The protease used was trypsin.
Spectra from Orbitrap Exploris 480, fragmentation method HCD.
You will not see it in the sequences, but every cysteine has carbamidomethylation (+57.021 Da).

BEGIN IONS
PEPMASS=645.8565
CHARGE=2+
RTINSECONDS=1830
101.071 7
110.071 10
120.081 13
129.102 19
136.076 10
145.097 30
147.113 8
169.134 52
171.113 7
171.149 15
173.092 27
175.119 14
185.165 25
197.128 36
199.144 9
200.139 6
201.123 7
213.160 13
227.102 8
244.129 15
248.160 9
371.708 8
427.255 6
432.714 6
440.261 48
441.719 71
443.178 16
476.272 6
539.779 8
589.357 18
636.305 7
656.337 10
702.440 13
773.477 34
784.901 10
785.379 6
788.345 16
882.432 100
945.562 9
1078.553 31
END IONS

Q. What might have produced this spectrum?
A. LVPVPETDPAPR
How sure: 0.99
Alternative assignments: none found

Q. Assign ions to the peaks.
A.
ion	m/z
internal VP-28	169.134
y1	175.119
a2	185.165
internal VP	197.128
b2	213.160
internal PE	227.102
y8-18^2+	432.714
y4	440.261
y8^2+	441.719
internal PETD	443.178
y10^2+	539.779
y6	656.337
y7	785.379
y8	882.432
y10	1078.553

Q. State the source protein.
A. Epi-isozizaene 5-monooxygenase/(E)-beta-farnesene synthase (ScoT_19250, D6B5R8, Streptomyces albidoflavus), residues 427 to 438 (other genes whose proteins hold it: 2).